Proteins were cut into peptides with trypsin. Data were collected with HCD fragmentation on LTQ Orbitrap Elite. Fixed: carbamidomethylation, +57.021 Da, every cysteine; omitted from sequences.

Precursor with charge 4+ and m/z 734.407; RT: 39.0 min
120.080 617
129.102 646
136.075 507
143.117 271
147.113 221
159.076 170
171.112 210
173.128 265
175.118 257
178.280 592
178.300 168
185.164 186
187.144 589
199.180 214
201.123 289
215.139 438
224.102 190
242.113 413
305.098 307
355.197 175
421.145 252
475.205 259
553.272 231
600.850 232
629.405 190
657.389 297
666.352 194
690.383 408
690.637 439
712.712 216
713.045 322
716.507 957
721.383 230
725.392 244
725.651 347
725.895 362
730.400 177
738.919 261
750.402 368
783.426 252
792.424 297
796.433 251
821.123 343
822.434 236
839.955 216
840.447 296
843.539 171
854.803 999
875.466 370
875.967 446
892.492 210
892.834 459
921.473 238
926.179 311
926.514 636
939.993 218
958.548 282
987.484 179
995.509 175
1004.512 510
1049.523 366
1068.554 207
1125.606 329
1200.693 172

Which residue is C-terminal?
The residue is arginine (R).

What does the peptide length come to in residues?
It contains 26 residues.

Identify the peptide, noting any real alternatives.
  GTTITLVLKEEASDYLELDTIKNLVR, probability 99%

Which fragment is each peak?
- 854.80: y22(3+)
- 926.51: y24(3+) 13C
- 1004.51: y17(2+)
- 136.08: immonium Y
- 892.83: y23(3+) 13C
- 875.97: y15(2+) 13C
- 242.11: b3-18
- 875.47: y15(2+)
- 750.40: y19(3+)
- 821.12: y21(3+)
- 713.05: y18(3+) 13C
- 926.18: y24(3+)
- 657.39: y11(2+)
- 738.92: y12(2+)
- 175.12: y1
- 783.43: y20(3+)
- 796.43: y13(2+)
- 600.85: y10(2+)
- 721.38: b14-17(2+)
- 939.99: y16(2+)
- 712.71: y18(3+)
- 839.96: y14(2+)
- 892.49: y23(3+)
- 1068.55: y18(2+)
- 629.41: y5
- 730.40: y12-17(2+)
- 995.51: y17-18(2+)
- 355.20: b4-18
- 1200.69: y10
- 843.54: y7
- 159.08: b2

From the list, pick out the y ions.
y1, y5, y7, y10, y11, y12, y13, y14, y15, y16, y17, y18, y19, y20, y21, y22, y23 and y24.